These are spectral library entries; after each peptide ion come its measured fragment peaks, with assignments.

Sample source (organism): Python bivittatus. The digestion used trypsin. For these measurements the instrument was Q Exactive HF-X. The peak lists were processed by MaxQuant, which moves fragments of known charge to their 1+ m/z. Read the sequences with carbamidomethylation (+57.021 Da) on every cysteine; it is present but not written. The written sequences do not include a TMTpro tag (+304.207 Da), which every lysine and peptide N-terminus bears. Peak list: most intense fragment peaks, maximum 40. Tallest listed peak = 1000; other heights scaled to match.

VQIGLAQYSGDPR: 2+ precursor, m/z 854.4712
140.0818|11
175.1189|94 y1+
230.1702|19
233.1802|15
254.1611|23 y2-H2O+
255.1452|56 y2-NH3+
272.1716|1000 y2+
305.2143|31 tag ion
323.2250|14
376.2878|35 a1+
404.2828|92 b1+
532.3416|83 b2+
617.4309|17 a3+
645.4257|57 b3+
683.4157|15
702.4470|41 b4+
754.4526|18
787.5360|11 a5+
815.5312|51 b5+
867.5385|10
886.5679|20 b6+
887.5713|24
1014.6264|31 b7+
1063.5166|20 y10+
1177.6021|10
1177.6899|14 b8+
1276.6362|46
1281.6519|38
1305.6608|19
1437.7734|135
1547.8018|80
1552.8167|63
1624.9409|12
1708.9362|130
2406.3831|11
Match confidence: 99%

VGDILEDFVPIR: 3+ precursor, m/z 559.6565
120.0811|175 F immonium
175.1190|190 y1+
183.1493|71 int. PI-CO
199.0712|21
211.1442|30 int. PI
215.1391|37 int. LE-CO
219.1496|22
227.0664|24 int. ED-H2O
228.1709|20
235.1077|45 int. DF-CO
243.1340|37 int. LE
245.0770|45 int. ED
263.1029|32 int. DF
271.1762|26 y2-NH3+
305.2144|30 tag ion
325.2230|22
358.1610|30 int. LED
367.2452|16 y3-H2O+
368.2290|191 y3-NH3+
376.2878|21 a1+
385.2556|390 y3+
392.1446|37 int. EDF
404.2826|64 b1+
451.3198|15
461.3035|31 b2+
467.2974|16 y4-NH3+
484.3235|159 y4+
575.3274|24
576.3314|1000 b3+
631.3926|387 y5+
661.4184|59 a4+
689.4152|639 b4+
700.0131|24
746.4193|338 y6+
774.5057|18 a5+
802.4982|124 b5+
857.4495|73 y7-H2O+
875.4617|399 y7+
988.5463|62 y8+
1046.5663|82 b7+
Match confidence: 99%

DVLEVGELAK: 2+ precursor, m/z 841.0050
110.0717|64
120.0811|64
175.1191|80
230.1703|180
232.1770|40
233.1804|96
272.1721|159
305.2146|129 tag ion
323.2252|81
388.2880|49
420.2416|321 b1+
451.3203|332 y1+
491.3159|39 a2+
519.3102|165 b2+
522.3575|171 y2+
632.3944|174 b3+
635.4416|131 y3+
692.4636|49
751.4212|146
761.4376|349 b4+
821.5062|252 y5+
860.5058|203 b5+
875.4802|43
917.5277|64 b6+
920.5748|138 y6+
990.5071|63
1046.5709|179 b7+
1049.6161|88 y7+
1159.6545|127 b8+
1162.7006|71 y8+
1230.6927|63 b9+
1232.6755|40
1261.7681|61 y9+
1439.6736|78
1506.8591|46
1520.8638|327
1524.8809|501
1527.8761|39
1568.7163|82
1681.0037|1000 prec+
Match confidence: 99%

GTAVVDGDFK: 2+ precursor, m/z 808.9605
175.1191|142
230.1704|370
232.1770|82
233.1804|174
305.2146|293 tag ion
323.2253|92
362.2360|136 b1+
388.2890|93
440.2832|87
451.3205|356 y1+
463.2842|156 b2+
468.2781|215
534.3213|285 b3+
581.3624|148 y2-NH3+
598.3892|481 y2+
605.3951|94 a4+
633.3901|390 b4+
645.3073|633
694.4463|140
732.4585|248 b5+
770.4379|465 y4+
847.4854|444 b6+
885.4645|214 y5+
923.3964|89
972.5373|134
984.5338|186 y6+
1019.5340|340 b8+
1036.4814|111
1149.5676|127
1438.6497|95
1442.7701|91
1455.6792|178
1456.6669|203
1456.7759|196
1458.6588|167
1459.7863|427
1461.6844|482
1553.8738|125
1616.8250|552
1616.9089|1000 prec+
Match confidence: 99%

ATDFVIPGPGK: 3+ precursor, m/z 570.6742
110.0717|17
120.0810|149 F immonium
155.0815|193 int. PG
212.1030|16 int. GPG
230.1703|42
232.1770|11
233.1803|21
302.6997|12
305.2143|51 tag ion
309.1559|15 int. PGPG
323.2242|10
348.2564|18 a1+
376.2514|98 b1+
388.2886|29
451.3201|130 y1+
477.2996|39 b2+
507.3389|13
508.3417|444 y2+
591.3232|12
592.3266|552 b3+
599.3314|19
605.3940|1000 y3+
627.3786|16
644.4055|23 y4-H2O+
662.4156|542 y4+
711.4000|117 a4+
738.3914|14
739.3949|806 b4+
759.4683|685 y5+
810.4685|148 a5+
837.4651|15
838.4634|640 b5+
872.5526|18 y6+
923.5515|21 a6+
951.5475|114 b6+
1140.6663|24
Match confidence: 99%

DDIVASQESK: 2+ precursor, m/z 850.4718
230.1699|112
232.1766|20
233.1800|44
305.2140|65 tag ion
388.2874|28
420.2409|102 b1+
451.3196|100 y1+
535.2681|299 b2+
538.3519|129 y2+
620.3568|21 a3+
648.3520|181 b3+
667.3941|81 y3+
719.4256|29 a4+
724.3571|27
747.4205|205 b4+
778.4263|20 y4-NH3+
795.4522|57 y4+
818.4573|148 b5+
882.4847|142 y5+
887.4785|22 b6-H2O+
905.4895|45 b6+
953.5215|172 y6+
1015.5370|28 b7-H2O+
1033.5472|41 b7+
1052.5907|76 y7+
1124.5785|16
1162.5907|70 b8+
1165.6740|66 y8+
1249.6217|32 b9+
1280.7004|46 y9+
1395.7289|35
1467.7622|17
1470.7719|38
1521.7780|32
1525.7938|74
1538.7960|224
1543.8130|462
1571.8074|17
1681.9189|74
1699.9347|1000 prec+
Match confidence: 99%